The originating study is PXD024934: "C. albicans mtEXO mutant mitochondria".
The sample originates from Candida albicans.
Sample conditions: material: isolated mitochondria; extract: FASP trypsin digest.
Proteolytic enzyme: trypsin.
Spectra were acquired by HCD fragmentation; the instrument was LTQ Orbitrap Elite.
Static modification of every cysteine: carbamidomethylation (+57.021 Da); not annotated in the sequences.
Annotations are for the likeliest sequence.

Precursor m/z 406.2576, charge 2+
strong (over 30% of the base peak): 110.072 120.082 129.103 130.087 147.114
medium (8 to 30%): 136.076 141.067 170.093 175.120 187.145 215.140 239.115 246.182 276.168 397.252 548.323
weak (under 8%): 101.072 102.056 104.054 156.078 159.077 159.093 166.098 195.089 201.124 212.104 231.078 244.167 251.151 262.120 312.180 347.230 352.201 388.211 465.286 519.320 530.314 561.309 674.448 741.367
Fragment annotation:
y1+ +K	147.114
y2+ +V	246.182
y3+ +T	347.230
y6+ +TIL	674.448
b2+ +HT	239.115
b3+ +I	352.201
b4+ +L	465.286
y1-H2O+	129.103
y1-NH3+	130.087
b5-H2O+	548.323
parent-H2O++	397.252
internal TI-CO	187.145
internal TV	201.124
internal TI	215.140
H immonium	110.072
Rank 1: HTILTVK
Estimated confidence: 99%
Modified residues: none
Monoisotopic mass: 810.4963 Da
Error: +5.3 ppm
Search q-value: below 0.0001
Stretches of unproven order: none